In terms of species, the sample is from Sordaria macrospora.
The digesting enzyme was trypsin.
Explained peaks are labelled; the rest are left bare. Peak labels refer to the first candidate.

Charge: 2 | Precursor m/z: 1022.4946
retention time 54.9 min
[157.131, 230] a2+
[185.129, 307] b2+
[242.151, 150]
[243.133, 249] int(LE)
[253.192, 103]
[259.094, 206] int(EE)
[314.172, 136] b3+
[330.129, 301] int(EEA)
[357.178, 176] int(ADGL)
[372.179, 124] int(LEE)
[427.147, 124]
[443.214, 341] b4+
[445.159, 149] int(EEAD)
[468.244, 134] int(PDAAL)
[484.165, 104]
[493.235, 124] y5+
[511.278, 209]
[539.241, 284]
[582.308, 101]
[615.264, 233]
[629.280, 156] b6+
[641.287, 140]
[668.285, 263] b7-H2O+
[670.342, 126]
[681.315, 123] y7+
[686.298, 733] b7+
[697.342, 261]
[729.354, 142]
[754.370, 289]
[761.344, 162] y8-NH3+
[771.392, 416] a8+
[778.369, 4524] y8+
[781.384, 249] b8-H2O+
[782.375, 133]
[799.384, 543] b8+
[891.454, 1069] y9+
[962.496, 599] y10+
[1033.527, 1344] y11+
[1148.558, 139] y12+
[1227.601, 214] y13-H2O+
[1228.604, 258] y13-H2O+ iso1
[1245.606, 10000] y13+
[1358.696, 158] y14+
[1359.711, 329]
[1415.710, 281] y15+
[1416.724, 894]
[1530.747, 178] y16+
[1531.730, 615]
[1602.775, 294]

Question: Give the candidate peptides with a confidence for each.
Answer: ALEEADGLPDAALPSTSGSSR, 99%

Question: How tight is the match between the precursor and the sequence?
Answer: Theory gives m/z 1022.4951; the error is then -0.5 ppm.

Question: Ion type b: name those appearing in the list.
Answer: b2, b3, b4, b6, b7 and b8.